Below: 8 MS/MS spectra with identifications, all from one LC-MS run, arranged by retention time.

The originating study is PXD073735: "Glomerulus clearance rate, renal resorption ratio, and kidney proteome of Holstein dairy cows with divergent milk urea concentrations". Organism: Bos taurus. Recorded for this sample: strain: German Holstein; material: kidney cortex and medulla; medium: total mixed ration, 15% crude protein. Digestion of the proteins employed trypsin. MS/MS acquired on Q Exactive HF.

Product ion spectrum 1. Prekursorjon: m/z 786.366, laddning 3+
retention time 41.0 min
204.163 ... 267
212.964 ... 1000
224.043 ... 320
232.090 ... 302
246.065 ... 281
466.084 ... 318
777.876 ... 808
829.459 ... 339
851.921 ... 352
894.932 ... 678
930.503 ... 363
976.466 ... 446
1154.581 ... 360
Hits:
1. SGSSSYSYGPMVSHTSVTNVGPR: 90%
Annotated peaks:
204.163 ... 267 [?]
212.964 ... 1000 [?]
224.043 ... 320 [?]
232.090 ... 302 [b3]
246.065 ... 281 [?]
466.084 ... 318 [?]
777.876 ... 808 [?]
829.459 ... 339 [y8]
851.921 ... 352 [?]
894.932 ... 678 [y17^2+]
930.503 ... 363 [y9]
976.466 ... 446 [y18^2+]
1154.581 ... 360 [y11]

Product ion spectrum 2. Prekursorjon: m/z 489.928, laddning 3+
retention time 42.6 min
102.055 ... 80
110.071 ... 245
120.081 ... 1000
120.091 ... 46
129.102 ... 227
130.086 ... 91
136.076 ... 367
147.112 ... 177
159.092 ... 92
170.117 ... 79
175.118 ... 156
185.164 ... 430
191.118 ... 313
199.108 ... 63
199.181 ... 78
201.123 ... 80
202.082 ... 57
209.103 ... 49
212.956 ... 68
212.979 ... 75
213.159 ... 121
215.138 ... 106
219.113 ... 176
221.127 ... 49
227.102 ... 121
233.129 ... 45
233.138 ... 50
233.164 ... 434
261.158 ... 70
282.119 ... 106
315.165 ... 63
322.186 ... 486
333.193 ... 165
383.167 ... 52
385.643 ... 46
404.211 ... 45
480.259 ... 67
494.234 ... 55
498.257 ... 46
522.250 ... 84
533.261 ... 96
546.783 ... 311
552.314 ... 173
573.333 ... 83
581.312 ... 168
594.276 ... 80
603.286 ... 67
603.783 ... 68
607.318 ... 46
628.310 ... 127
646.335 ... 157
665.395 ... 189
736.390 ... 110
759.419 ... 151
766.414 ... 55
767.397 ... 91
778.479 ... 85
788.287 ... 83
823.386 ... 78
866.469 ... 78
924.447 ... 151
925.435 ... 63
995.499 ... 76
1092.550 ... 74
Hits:
1. LVYPEVEESKFK: 99%
Annotated peaks:
102.055 ... 80 [immonium E]
110.071 ... 245 [?]
120.081 ... 1000 [immonium F]
120.091 ... 46 [?]
129.102 ... 227 [y1-H2O]
130.086 ... 91 [y1-NH3]
136.076 ... 367 [immonium Y]
147.112 ... 177 [y1]
159.092 ... 92 [?]
170.117 ... 79 [?]
175.118 ... 156 [?]
185.164 ... 430 [a2]
191.118 ... 313 [?]
199.108 ... 63 [?]
199.181 ... 78 [?]
201.123 ... 80 [?]
202.082 ... 57 [?]
209.103 ... 49 [?]
212.956 ... 68 [?]
212.979 ... 75 [?]
213.159 ... 121 [b2]
215.138 ... 106 [?]
219.113 ... 176 [?]
221.127 ... 49 [?]
227.102 ... 121 [?]
233.129 ... 45 [?]
233.138 ... 50 [?]
233.164 ... 434 [?]
261.158 ... 70 [?]
282.119 ... 106 [?]
315.165 ... 63 [?]
322.186 ... 486 [?]
333.193 ... 165 [?]
383.167 ... 52 [?]
385.643 ... 46 [?]
404.211 ... 45 [?]
480.259 ... 67 [?]
494.234 ... 55 [?]
498.257 ... 46 [y8^2+]
522.250 ... 84 [?]
533.261 ... 96 [?]
546.783 ... 311 [y9^2+]
552.314 ... 173 [?]
573.333 ... 83 [?]
581.312 ... 168 [?]
594.276 ... 80 [?]
603.286 ... 67 [?]
603.783 ... 68 [?]
607.318 ... 46 [?]
628.310 ... 127 [y10^2+]
646.335 ... 157 [?]
665.395 ... 189 [?]
736.390 ... 110 [?]
759.419 ... 151 [?]
766.414 ... 55 [?]
767.397 ... 91 [y6]
778.479 ... 85 [?]
788.287 ... 83 [?]
823.386 ... 78 [?]
866.469 ... 78 [y7]
924.447 ... 151 [?]
925.435 ... 63 [?]
995.499 ... 76 [y8]
1092.550 ... 74 [y9]

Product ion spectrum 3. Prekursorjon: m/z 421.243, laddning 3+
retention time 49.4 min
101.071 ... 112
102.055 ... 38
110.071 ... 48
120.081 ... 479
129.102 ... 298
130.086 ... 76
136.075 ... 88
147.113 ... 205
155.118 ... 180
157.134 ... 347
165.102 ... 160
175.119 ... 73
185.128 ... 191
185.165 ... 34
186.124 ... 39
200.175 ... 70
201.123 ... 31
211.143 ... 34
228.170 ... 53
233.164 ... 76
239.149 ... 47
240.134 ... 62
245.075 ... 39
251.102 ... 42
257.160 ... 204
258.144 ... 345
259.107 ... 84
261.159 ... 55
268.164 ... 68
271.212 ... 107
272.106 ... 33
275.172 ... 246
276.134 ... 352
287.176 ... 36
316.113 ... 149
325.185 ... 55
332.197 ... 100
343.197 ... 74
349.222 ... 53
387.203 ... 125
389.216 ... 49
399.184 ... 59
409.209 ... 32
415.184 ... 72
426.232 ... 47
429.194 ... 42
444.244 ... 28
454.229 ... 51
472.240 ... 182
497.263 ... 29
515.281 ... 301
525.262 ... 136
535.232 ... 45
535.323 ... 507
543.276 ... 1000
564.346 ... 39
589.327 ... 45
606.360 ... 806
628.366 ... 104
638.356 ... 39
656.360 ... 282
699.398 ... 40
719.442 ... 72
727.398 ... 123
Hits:
1. KVDEAIALFQK: 99%
Annotated peaks:
101.071 ... 112 [immonium Q]
102.055 ... 38 [immonium E]
110.071 ... 48 [?]
120.081 ... 479 [immonium F]
129.102 ... 298 [y1-H2O]
130.086 ... 76 [y1-NH3]
136.075 ... 88 [?]
147.113 ... 205 [y1]
155.118 ... 180 [?]
157.134 ... 347 [int(AI-CO)]
165.102 ... 160 [?]
175.119 ... 73 [?]
185.128 ... 191 [int(AI)]
185.165 ... 34 [?]
186.124 ... 39 [?]
200.175 ... 70 [a2]
201.123 ... 31 [?]
211.143 ... 34 [b2-NH3]
228.170 ... 53 [b2]
233.164 ... 76 [int(LF-CO)]
239.149 ... 47 [?]
240.134 ... 62 [?]
245.075 ... 39 [int(DE)]
251.102 ... 42 [?]
257.160 ... 204 [y2-H2O]
258.144 ... 345 [y2-NH3]
259.107 ... 84 [?]
261.159 ... 55 [int(LF)]
268.164 ... 68 [y4^2+]
271.212 ... 107 [?]
272.106 ... 33 [?]
275.172 ... 246 [y2]
276.134 ... 352 [int(FQ)]
287.176 ... 36 [?]
316.113 ... 149 [int(DEA)]
325.185 ... 55 [b3-H2O]
332.197 ... 100 [int(ALF)]
343.197 ... 74 [b3]
349.222 ... 53 [?]
387.203 ... 125 [?]
389.216 ... 49 [int(LFQ)]
399.184 ... 59 [?]
409.209 ... 32 [?]
415.184 ... 72 [int(VDEA)]
426.232 ... 47 [?]
429.194 ... 42 [int(DEAI)]
444.244 ... 28 [a4]
454.229 ... 51 [b4-H2O]
472.240 ... 182 [b4]
497.263 ... 29 [?]
515.281 ... 301 [a5]
525.262 ... 136 [b5-H2O]
535.232 ... 45 [?]
535.323 ... 507 [y4]
543.276 ... 1000 [b5]
564.346 ... 39 [?]
589.327 ... 45 [?]
606.360 ... 806 [y5]
628.366 ... 104 [a6]
638.356 ... 39 [b6-H2O]
656.360 ... 282 [b6]
699.398 ... 40 [a7]
719.442 ... 72 [y6]
727.398 ... 123 [b7]

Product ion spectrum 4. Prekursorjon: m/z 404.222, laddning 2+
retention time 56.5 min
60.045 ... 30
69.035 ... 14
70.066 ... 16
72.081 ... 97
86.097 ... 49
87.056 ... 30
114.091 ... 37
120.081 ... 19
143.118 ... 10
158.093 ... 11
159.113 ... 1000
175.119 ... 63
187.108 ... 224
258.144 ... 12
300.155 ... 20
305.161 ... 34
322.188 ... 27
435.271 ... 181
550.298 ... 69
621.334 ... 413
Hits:
1. SVADLFR: 99%
Annotated peaks:
60.045 ... 30 [a1]
69.035 ... 14 [?]
70.066 ... 16 [?]
72.081 ... 97 [immonium V]
86.097 ... 49 [immonium L/I]
87.056 ... 30 [?]
114.091 ... 37 [?]
120.081 ... 19 [immonium F]
143.118 ... 10 [?]
158.093 ... 11 [y1-NH3]
159.113 ... 1000 [a2]
175.119 ... 63 [y1]
187.108 ... 224 [b2]
258.144 ... 12 [b3]
300.155 ... 20 [int(ADL)]
305.161 ... 34 [y2-NH3]
322.188 ... 27 [y2]
435.271 ... 181 [y3]
550.298 ... 69 [y4]
621.334 ... 413 [y5]

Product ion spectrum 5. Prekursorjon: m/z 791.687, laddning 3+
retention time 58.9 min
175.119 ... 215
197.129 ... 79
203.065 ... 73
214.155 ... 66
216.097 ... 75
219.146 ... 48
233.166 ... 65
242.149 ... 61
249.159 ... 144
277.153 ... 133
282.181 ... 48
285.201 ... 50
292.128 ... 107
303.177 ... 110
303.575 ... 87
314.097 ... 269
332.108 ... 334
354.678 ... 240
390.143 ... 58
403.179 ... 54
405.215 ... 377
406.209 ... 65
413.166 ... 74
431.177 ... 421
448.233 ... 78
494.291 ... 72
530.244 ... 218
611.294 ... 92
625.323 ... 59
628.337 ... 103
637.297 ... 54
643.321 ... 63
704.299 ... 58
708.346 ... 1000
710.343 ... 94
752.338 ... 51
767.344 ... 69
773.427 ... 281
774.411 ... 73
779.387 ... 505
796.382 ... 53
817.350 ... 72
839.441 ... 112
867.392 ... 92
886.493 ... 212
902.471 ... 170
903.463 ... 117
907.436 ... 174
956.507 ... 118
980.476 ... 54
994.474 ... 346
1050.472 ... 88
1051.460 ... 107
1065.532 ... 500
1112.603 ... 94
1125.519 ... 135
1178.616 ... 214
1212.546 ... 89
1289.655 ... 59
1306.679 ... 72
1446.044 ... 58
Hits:
1. DSEVVLC[Propionamide]GGTESMSQAPYC[Propionamide]VR: 99%
Annotated peaks:
175.119 ... 215 [y1]
197.129 ... 79 [?]
203.065 ... 73 [b2]
214.155 ... 66 [?]
216.097 ... 75 [int(SQ)]
219.146 ... 48 [?]
233.166 ... 65 [?]
242.149 ... 61 [?]
249.159 ... 144 [?]
277.153 ... 133 [?]
282.181 ... 48 [?]
285.201 ... 50 [?]
292.128 ... 107 [?]
303.177 ... 110 [?]
303.575 ... 87 [?]
314.097 ... 269 [b3-H2O]
332.108 ... 334 [b3]
354.678 ... 240 [y5^2+]
390.143 ... 58 [int(C[Propionamide]GGT)]
403.179 ... 54 [a4]
405.215 ... 377 [?]
406.209 ... 65 [?]
413.166 ... 74 [b4-H2O]
431.177 ... 421 [b4]
448.233 ... 78 [y3]
494.291 ... 72 [?]
530.244 ... 218 [b5]
611.294 ... 92 [y4]
625.323 ... 59 [b6-H2O]
628.337 ... 103 [?]
637.297 ... 54 [?]
643.321 ... 63 [b6]
704.299 ... 58 [?]
708.346 ... 1000 [y5]
710.343 ... 94 [?]
752.338 ... 51 [?]
767.344 ... 69 [?]
773.427 ... 281 [?]
774.411 ... 73 [?]
779.387 ... 505 [y6]
796.382 ... 53 [?]
817.350 ... 72 [?]
839.441 ... 112 [?]
867.392 ... 92 [?]
886.493 ... 212 [?]
902.471 ... 170 [?]
903.463 ... 117 [?]
907.436 ... 174 [y7]
956.507 ... 118 [?]
980.476 ... 54 [?]
994.474 ... 346 [y8]
1050.472 ... 88 [?]
1051.460 ... 107 [?]
1065.532 ... 500 [?]
1112.603 ... 94 [?]
1125.519 ... 135 [y9]
1178.616 ... 214 [?]
1212.546 ... 89 [y10]
1289.655 ... 59 [?]
1306.679 ... 72 [?]
1446.044 ... 58 [?]

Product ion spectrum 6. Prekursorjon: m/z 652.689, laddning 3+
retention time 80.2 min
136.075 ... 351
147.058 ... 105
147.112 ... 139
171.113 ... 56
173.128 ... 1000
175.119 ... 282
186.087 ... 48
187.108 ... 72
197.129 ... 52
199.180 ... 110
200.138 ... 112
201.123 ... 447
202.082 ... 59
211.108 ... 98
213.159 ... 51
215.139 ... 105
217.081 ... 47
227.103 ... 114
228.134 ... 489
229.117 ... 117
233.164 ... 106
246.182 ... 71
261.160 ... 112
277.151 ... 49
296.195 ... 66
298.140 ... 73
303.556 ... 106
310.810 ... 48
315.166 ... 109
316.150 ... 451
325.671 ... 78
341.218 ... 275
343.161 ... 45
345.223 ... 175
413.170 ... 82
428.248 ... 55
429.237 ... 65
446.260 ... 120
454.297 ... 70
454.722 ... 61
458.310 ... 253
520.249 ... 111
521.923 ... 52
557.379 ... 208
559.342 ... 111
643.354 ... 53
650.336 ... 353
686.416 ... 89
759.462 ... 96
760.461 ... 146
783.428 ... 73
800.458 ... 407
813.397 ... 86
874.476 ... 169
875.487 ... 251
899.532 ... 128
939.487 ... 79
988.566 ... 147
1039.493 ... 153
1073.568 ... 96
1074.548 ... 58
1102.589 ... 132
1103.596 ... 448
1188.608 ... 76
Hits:
1. LNIISNLDC[Propionamide]VNEVIGIR: 99%
Annotated peaks:
136.075 ... 351 [?]
147.058 ... 105 [?]
147.112 ... 139 [?]
171.113 ... 56 [?]
173.128 ... 1000 [?]
175.119 ... 282 [y1]
186.087 ... 48 [?]
187.108 ... 72 [?]
197.129 ... 52 [?]
199.180 ... 110 [?]
200.138 ... 112 [a2]
201.123 ... 447 [?]
202.082 ... 59 [?]
211.108 ... 98 [b2-NH3]
213.159 ... 51 [?]
215.139 ... 105 [?]
217.081 ... 47 [?]
227.103 ... 114 [?]
228.134 ... 489 [b2]
229.117 ... 117 [?]
233.164 ... 106 [?]
246.182 ... 71 [?]
261.160 ... 112 [?]
277.151 ... 49 [?]
296.195 ... 66 [?]
298.140 ... 73 [?]
303.556 ... 106 [?]
310.810 ... 48 [?]
315.166 ... 109 [int(ISN)]
316.150 ... 451 [?]
325.671 ... 78 [?]
341.218 ... 275 [b3]
343.161 ... 45 [int(NLD)]
345.223 ... 175 [y3]
413.170 ... 82 [?]
428.248 ... 55 [int(NIIS)]
429.237 ... 65 [?]
446.260 ... 120 [?]
454.297 ... 70 [b4]
454.722 ... 61 [?]
458.310 ... 253 [y4]
520.249 ... 111 [?]
521.923 ... 52 [?]
557.379 ... 208 [y5]
559.342 ... 111 [?]
643.354 ... 53 [?]
650.336 ... 353 [?]
686.416 ... 89 [y6]
759.462 ... 96 [?]
760.461 ... 146 [?]
783.428 ... 73 [y7-NH3]
800.458 ... 407 [y7]
813.397 ... 86 [?]
874.476 ... 169 [?]
875.487 ... 251 [?]
899.532 ... 128 [y8]
939.487 ... 79 [?]
988.566 ... 147 [?]
1039.493 ... 153 [?]
1073.568 ... 96 [y9]
1074.548 ... 58 [?]
1102.589 ... 132 [?]
1103.596 ... 448 [?]
1188.608 ... 76 [y10]
Likely also present: SLDLDSIIAEVK (2+, m/z 651.86): y1 147.112, b2 201.123, y2 246.182, b3 316.150, b4 429.237, y4 446.260, y5 559.342, y7 759.462

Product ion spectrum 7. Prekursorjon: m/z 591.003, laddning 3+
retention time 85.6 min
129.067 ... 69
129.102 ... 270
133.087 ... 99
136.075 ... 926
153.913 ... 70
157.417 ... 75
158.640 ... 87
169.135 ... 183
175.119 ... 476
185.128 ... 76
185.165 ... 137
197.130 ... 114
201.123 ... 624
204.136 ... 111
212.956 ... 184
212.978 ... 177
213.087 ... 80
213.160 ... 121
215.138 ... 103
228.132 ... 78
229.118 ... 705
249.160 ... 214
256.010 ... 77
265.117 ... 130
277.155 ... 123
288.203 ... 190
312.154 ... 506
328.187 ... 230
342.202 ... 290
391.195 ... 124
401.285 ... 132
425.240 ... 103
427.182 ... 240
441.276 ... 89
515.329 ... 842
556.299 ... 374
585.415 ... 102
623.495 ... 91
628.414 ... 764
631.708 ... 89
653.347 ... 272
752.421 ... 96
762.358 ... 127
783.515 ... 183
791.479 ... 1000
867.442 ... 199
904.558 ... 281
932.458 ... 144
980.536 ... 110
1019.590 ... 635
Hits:
1. VEIVDPVDIYLNLLR: 99%
Annotated peaks:
129.067 ... 69 [?]
129.102 ... 270 [?]
133.087 ... 99 [?]
136.075 ... 926 [immonium Y]
153.913 ... 70 [?]
157.417 ... 75 [?]
158.640 ... 87 [?]
169.135 ... 183 [int(PV-CO)]
175.119 ... 476 [y1]
185.128 ... 76 [?]
185.165 ... 137 [int(IV-CO)]
197.130 ... 114 [int(PV)]
201.123 ... 624 [a2]
204.136 ... 111 [?]
212.956 ... 184 [?]
212.978 ... 177 [?]
213.087 ... 80 [int(DP)]
213.160 ... 121 [int(IV)]
215.138 ... 103 [?]
228.132 ... 78 [int(LN)]
229.118 ... 705 [b2]
249.160 ... 214 [int(IY-CO)]
256.010 ... 77 [?]
265.117 ... 130 [?]
277.155 ... 123 [int(IY)]
288.203 ... 190 [y2]
312.154 ... 506 [int(VDP)]
328.187 ... 230 [int(IVD)]
342.202 ... 290 [b3]
391.195 ... 124 [int(YLN)]
401.285 ... 132 [y3]
425.240 ... 103 [int(IVDP)]
427.182 ... 240 [int(DPVD)]
441.276 ... 89 [b4]
515.329 ... 842 [y4]
556.299 ... 374 [b5]
585.415 ... 102 [?]
623.495 ... 91 [?]
628.414 ... 764 [y5]
631.708 ... 89 [?]
653.347 ... 272 [b6]
752.421 ... 96 [b7]
762.358 ... 127 [?]
783.515 ... 183 [?]
791.479 ... 1000 [y6]
867.442 ... 199 [b8]
904.558 ... 281 [y7]
932.458 ... 144 [?]
980.536 ... 110 [b9]
1019.590 ... 635 [y8]

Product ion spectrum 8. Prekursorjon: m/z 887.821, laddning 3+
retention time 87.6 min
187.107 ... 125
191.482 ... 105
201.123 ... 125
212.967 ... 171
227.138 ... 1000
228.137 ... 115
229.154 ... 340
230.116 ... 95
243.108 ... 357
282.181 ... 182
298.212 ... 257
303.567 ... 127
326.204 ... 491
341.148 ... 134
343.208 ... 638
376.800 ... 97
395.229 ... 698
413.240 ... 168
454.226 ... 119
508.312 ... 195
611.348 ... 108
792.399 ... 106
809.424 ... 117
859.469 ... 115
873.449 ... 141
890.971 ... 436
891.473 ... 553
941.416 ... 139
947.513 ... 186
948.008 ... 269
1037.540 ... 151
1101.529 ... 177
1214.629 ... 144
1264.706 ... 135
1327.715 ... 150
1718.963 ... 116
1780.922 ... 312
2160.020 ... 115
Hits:
1. [Acetyl]-ALVSINQLPENILLEVFM[Oxidation]HVPAR: 90%
Annotated peaks:
187.107 ... 125 [int(VS)]
191.482 ... 105 [?]
201.123 ... 125 [int(SI)]
212.967 ... 171 [?]
227.138 ... 1000 [b2]
228.137 ... 115 [?]
229.154 ... 340 [?]
230.116 ... 95 [?]
243.108 ... 357 [int(NQ)]
282.181 ... 182 [?]
298.212 ... 257 [a3]
303.567 ... 127 [?]
326.204 ... 491 [b3]
341.148 ... 134 [?]
343.208 ... 638 [y3]
376.800 ... 97 [?]
395.229 ... 698 [b4-H2O]
413.240 ... 168 [b4]
454.226 ... 119 [int(LPEN)]
508.312 ... 195 [b5-H2O]
611.348 ... 108 [?]
792.399 ... 106 [?]
809.424 ... 117 [?]
859.469 ... 115 [?]
873.449 ... 141 [?]
890.971 ... 436 [y15^2+]
891.473 ... 553 [y15^2+ isotope]
941.416 ... 139 [?]
947.513 ... 186 [y16^2+]
948.008 ... 269 [y16^2+ isotope]
1037.540 ... 151 [?]
1101.529 ... 177 [?]
1214.629 ... 144 [y10]
1264.706 ... 135 [?]
1327.715 ... 150 [y11]
1718.963 ... 116 [?]
1780.922 ... 312 [y15]
2160.020 ... 115 [?]